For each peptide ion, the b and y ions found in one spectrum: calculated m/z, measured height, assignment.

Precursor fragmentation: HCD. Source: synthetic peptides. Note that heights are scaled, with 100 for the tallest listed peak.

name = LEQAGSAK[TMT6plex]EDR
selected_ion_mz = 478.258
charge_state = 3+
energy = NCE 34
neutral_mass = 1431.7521
175.1190 = 26 y1,
243.1339 = 19 b2,
290.1459 = 7 y2,
371.1925 = 6 b3,
388.7268 = 6 y4(2+),
419.1885 = 4 y3,
424.2454 = 9 y5(2+),
467.7614 = 7 y6(2+),
496.2721 = 49 y7(2+),
531.7907 = 87 y8(2+),
595.8200 = 100 y9(2+),
660.3412 = 40 y10(2+)

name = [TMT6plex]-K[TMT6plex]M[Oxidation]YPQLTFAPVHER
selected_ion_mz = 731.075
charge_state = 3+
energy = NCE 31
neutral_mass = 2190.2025
175.1190 = 55 y1,
294.2177 = 9 b1(2+),
304.1616 = 7 y2,
319.1745 = 11 y5(2+),
354.6930 = 5 y6(2+),
367.7354 = 18 b2(2+),
428.2272 = 5 y7(2+),
441.2205 = 9 y3,
449.2671 = 68 b3(2+),
478.7511 = 7 y8(2+),
497.7934 = 7 b4(2+),
535.2931 = 2 y9(2+),
540.2889 = 2 y4,
561.8228 = 80 b5(2+),
587.4281 = 7 b1,
618.3647 = 55 b6(2+),
637.3416 = 75 y5,
647.8488 = 23 y11(2+),
668.8886 = 52 b7(2+),
708.3787 = 48 y6,
729.3804 = 5 y12(2+),
734.4635 = 7 b2,
742.4228 = 25 b8(2+),
777.9413 = 48 b9(2+),
826.4677 = 2 b10(2+),
855.4471 = 70 y7,
876.0020 = 14 b11(2+),
897.5269 = 14 b3,
944.5314 = 5 b12(2+),
956.4948 = 100 y8,
1009.0527 = 18 b13(2+),
1069.5789 = 50 y9,
1122.6382 = 2 b5,
1197.6375 = 14 y10,
1235.7223 = 5 b6,
1294.6902 = 70 y11,
1457.7535 = 7 y12,
1554.8755 = 2 b9

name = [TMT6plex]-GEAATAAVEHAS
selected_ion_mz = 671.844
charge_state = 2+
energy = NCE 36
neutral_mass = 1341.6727
287.1917 = 17 b1,
314.1459 = 30 y3,
416.2343 = 14 b2,
443.1885 = 7 y4,
487.2714 = 7 b3,
558.3085 = 50 b4,
583.8038 = 54 b10(2+),
619.3223 = 15 b11(2+),
659.3562 = 18 b5,
730.3933 = 41 b6,
801.4304 = 99 b7,
900.4988 = 59 b8,
1029.5414 = 100 b9

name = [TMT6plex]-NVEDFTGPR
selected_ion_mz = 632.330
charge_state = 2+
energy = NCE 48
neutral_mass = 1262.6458
175.1190 = 28 y1,
272.1717 = 14 y2,
329.1932 = 21 y3,
344.2131 = 100 b1,
430.2408 = 12 y4,
443.2816 = 35 b2,
572.3242 = 23 b3,
577.3093 = 59 y5,
687.3511 = 91 b4,
692.3362 = 10 y6,
821.3788 = 3 y7,
834.4195 = 8 b5,
920.4472 = 3 y8,
935.4672 = 2 b6

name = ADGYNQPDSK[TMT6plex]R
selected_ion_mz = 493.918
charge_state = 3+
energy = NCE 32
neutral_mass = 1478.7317
175.1190 = 13 y1,
187.0713 = 11 b2,
244.0928 = 3 b3,
310.2081 = 16 y3(2+),
416.2479 = 39 y5(2+),
480.2772 = 15 y6(2+),
537.2987 = 69 y7(2+),
618.8303 = 26 y8(2+),
647.3411 = 100 y9(2+),
704.8546 = 48 y10(2+),
831.4886 = 9 y5

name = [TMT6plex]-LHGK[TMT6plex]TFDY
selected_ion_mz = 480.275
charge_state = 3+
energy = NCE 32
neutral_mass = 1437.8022
182.0812 = 27 y1,
240.6602 = 46 b2(2+),
269.1710 = 13 b3(2+),
297.1081 = 15 y2,
343.2543 = 100 b1,
444.1765 = 3 y3,
447.7999 = 42 b4(2+),
498.3238 = 50 b5(2+),
537.3347 = 5 b3,
548.7849 = 6 y7(2+),
571.8580 = 22 b6(2+),
629.3714 = 73 b7(2+),
959.5035 = 15 y6

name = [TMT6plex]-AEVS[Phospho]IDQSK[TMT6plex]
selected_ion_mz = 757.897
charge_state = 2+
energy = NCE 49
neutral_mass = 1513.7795
301.2073 = 75 b1,
376.2757 = 26 y1,
430.2499 = 100 b2,
463.3078 = 19 y2,
529.3184 = 20 b3,
591.3663 = 16 y3,
706.3933 = 6 y4,
819.4774 = 2 y5